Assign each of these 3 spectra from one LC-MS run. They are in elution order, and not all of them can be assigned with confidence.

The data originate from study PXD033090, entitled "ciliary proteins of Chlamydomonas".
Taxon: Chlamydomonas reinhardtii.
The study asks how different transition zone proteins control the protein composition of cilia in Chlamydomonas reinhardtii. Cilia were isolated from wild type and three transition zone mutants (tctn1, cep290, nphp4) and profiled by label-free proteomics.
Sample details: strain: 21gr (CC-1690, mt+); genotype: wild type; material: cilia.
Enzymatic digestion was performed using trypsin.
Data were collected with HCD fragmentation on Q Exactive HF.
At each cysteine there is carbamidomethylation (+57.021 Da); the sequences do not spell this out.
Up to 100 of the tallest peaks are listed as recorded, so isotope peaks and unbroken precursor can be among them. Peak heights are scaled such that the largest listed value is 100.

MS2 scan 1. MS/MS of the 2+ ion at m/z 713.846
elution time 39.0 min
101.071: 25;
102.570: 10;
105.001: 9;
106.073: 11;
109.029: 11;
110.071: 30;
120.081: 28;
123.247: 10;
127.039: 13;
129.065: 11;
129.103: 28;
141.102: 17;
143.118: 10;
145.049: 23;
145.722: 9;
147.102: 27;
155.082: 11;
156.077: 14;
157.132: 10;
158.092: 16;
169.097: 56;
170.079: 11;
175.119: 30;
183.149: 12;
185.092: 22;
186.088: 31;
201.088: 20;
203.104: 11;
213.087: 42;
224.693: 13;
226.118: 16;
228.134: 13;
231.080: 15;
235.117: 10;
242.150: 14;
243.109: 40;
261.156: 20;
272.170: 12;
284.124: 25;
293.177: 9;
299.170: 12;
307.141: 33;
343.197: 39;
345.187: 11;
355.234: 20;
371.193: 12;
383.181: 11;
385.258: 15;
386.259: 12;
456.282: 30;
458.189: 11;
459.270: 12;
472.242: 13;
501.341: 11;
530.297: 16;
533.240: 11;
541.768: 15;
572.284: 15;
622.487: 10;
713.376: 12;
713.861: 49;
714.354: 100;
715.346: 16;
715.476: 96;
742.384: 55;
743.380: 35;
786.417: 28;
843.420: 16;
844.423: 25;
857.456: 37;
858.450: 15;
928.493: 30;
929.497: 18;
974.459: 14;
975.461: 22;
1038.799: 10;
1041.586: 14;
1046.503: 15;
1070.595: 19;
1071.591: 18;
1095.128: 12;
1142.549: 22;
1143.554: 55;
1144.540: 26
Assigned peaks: 175.12 = y1 +R, 742.38 = y8, 843.42 = y9 +T, 974.46 = y10 +M, 1142.55 = y12 +PA, 213.09 = b2 +DP, 284.12 = b3 +A, 158.09 = y1-NH3, 185.09 = a2, 844.42 = y9 13C, 975.46 = y10 13C, 1143.55 = y12 13C
Leading candidate: DPAPAMTPAEAGAAR via the M+1 peak (80%); alternatively something else (20%)

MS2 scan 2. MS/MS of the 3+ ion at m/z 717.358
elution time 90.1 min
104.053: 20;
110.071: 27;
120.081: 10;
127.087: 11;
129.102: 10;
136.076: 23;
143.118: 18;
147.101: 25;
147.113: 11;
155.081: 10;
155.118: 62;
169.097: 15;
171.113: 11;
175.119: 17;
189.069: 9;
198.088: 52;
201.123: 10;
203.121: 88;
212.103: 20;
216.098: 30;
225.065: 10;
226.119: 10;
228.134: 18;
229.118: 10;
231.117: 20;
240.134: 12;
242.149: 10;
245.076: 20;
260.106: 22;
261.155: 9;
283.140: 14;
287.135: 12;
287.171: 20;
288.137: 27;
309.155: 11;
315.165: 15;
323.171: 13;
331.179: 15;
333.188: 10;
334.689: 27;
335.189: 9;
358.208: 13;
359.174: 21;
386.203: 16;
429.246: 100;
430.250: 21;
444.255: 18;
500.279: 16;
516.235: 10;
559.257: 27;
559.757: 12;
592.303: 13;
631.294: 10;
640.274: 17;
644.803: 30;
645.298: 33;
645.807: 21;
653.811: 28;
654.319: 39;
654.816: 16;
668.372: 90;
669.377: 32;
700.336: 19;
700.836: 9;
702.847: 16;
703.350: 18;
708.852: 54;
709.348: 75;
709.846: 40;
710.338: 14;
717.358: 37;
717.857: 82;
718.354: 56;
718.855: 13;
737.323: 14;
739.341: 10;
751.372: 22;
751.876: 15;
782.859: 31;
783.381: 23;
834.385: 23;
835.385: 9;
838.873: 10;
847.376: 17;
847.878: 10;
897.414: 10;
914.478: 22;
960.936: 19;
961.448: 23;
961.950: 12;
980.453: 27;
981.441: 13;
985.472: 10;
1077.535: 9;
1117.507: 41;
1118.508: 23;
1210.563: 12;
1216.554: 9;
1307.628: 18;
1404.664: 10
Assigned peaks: 147.11 = y1 +K, 261.16 = y2 +N, 429.25 = y4 +PA, 500.28 = y5 +A, 668.37 = y7 +PA, 334.69 = y7²⁺, 783.38 = y8 +D, 985.47 = y10 +AM, 1210.56 = y12 +PQ, 1307.63 = y13 +P, 654.32 = y13²⁺, 1404.66 = y14 +P, 702.85 = y14²⁺, 751.37 = y15²⁺ +P, 216.10 = b3 +GSA, 315.17 = b4 +V, 386.20 = b5 +A, 129.10 = y1-H2O, 897.41 = y9-NH3, 198.09 = b3-H2O, 1216.55 = b14-H2O, 287.17 = a4, 358.21 = a5, 212.10 = internal GGP, 240.13 = internal PAA, 242.15 = internal AVA, 283.14 = internal PAN, 309.16 = internal GGPP, 323.17 = internal PPQ, 640.27 = internal PPQAMD, 104.05 = immonium M, 335.19 = y7²⁺ 13C, 430.25 = y4 13C, 654.82 = y13²⁺ 13C, 669.38 = y7 13C, 703.35 = y14²⁺ 13C, 751.88 = y15²⁺ 13C
Leading candidate: GSAVAM(ox)GGPPPPQAMDPAAPANK via the M+2 peak (85%); alternatively something else (15%)
Share of listed intensity explained: 36%
Order not fixed by the main ion series: G1-A3, M6-G8, P12-Q13, A14-M15, P17-A18, P20-A21

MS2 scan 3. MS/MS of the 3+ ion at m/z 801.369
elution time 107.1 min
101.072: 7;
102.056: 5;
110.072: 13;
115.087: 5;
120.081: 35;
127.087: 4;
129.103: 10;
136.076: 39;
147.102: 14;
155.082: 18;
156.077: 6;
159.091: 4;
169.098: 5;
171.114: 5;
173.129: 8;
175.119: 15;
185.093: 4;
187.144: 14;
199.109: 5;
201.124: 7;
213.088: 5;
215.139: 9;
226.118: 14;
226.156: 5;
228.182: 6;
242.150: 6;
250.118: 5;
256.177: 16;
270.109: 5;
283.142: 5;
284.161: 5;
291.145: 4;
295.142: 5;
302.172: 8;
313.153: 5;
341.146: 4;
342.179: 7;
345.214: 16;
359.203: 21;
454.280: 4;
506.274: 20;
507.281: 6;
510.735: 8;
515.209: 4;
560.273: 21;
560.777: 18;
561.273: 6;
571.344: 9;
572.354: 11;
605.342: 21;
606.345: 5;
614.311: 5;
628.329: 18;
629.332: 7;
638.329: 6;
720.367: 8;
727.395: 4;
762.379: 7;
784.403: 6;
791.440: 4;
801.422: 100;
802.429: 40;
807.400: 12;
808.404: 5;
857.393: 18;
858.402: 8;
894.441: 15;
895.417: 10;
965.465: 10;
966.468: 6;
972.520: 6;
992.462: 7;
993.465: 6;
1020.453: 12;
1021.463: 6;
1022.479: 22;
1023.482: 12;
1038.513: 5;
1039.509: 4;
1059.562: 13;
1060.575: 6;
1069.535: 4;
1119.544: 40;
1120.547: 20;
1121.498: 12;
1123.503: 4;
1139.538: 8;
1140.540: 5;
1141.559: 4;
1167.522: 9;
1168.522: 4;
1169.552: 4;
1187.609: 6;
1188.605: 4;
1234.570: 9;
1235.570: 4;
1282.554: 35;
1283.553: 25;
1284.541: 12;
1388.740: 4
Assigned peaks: 175.12 = y1 +R, 359.20 = y3 +PS, 506.27 = y4 +F, 605.34 = y5 +V, 720.37 = y6 +D, 807.40 = y7 +S, 894.44 = y8 +S, 965.47 = y9 +A, 1022.48 = y10 +G, 1119.54 = y11 +P, 560.27 = y11²⁺, 1234.57 = y12 +D, 256.18 = b2 +RV, 454.28 = b4 +PT, 614.31 = b5 +C, 857.39 = b7 +EN, 1020.45 = b8 +Y, 510.74 = b8²⁺, 1167.52 = b9 +F, 1282.55 = b10 +D, 342.18 = y3-NH3, 120.08 = b2-NH3²⁺, 228.18 = a2, 992.46 = a8, 1139.54 = a9, 127.09 = internal PG-CO, 155.08 = internal PG, 171.11 = internal PT-CO, 185.09 = internal PS, 199.11 = internal PT, 213.09 = internal DP, 226.12 = internal PGA, 270.11 = internal DPG, 313.15 = internal PGAS, 341.15 = internal DPGA, 515.21 = internal PGASSD, 102.06 = immonium E, 136.08 = immonium Y, 507.28 = y4 13C, 560.78 = y11²⁺ 13C, 606.35 = y5 13C, 808.40 = y7 13C, 858.40 = b7 13C, 966.47 = y9 13C, 993.47 = a8 13C, 1021.46 = b8 13C, 1023.48 = y10 13C, 1120.55 = y11 13C, 1140.54 = a9 13C, 1168.52 = b9 13C, 1235.57 = y12 13C, 1283.55 = b10 13C
Leading candidate: RVPTCENYFDPGASSDVFPSR via the M+1 peak (99%)
Share of listed intensity explained: 57%
Order not fixed by the main ion series: R1-V2, P3-T4, E6-N7, P19-S20